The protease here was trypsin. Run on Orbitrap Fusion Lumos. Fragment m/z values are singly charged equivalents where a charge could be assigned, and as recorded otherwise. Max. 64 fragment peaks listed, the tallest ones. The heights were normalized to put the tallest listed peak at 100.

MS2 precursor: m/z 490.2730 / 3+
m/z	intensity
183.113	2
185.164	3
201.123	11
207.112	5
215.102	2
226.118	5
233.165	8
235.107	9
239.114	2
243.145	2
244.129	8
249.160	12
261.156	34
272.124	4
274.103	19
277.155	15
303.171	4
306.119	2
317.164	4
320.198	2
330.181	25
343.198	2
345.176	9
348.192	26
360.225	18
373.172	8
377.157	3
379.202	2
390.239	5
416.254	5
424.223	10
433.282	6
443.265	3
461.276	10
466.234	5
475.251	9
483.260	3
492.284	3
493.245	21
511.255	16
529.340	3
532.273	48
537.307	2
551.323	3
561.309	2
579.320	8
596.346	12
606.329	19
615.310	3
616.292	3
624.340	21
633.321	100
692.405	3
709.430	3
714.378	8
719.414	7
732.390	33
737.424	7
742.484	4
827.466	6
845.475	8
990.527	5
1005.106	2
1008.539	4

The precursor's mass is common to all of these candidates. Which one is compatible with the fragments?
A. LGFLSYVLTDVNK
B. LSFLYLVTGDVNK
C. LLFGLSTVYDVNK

LSFLYLVTGDVNK, option B. Matched fragment ions of the b and y series: 3 for A, 15 for B and 3 for C.

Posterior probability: 0.99
Peak assignments: 261.16: y2 | 360.23: y3 | 475.25: y4 | 532.27: y5 | 633.32: y6 | 317.16: y6++ | 732.39: y7 | 845.48: y8 | 1008.54: y9 | 561.31: y10++ | 201.12: b2 | 348.19: b3 | 461.28: b4 | 624.34: b5 | 737.42: b6 | 243.15: y2-H2O | 244.13: y2-NH3 | 343.20: y3-NH3 | 615.31: y6-H2O | 616.29: y6-NH3 | 714.38: y7-H2O | 827.47: y8-H2O | 990.53: y9-H2O | 183.11: b2-H2O | 330.18: b3-H2O | 443.27: b4-H2O | 606.33: b5-H2O | 719.41: b6-H2O | 320.20: a3 | 433.28: a4 | 596.35: a5 | 709.43: a6 | 207.11: SF-CO internal | 215.10: DV internal | 235.11: SF internal | 249.16: LY-CO internal | 272.12: GDV internal | 274.10: TGD internal | 277.16: LY internal | 373.17: VTGD internal | 390.24: LYL internal | 424.22: FLY internal | 511.26: SFLY internal | 537.31: FLYL internal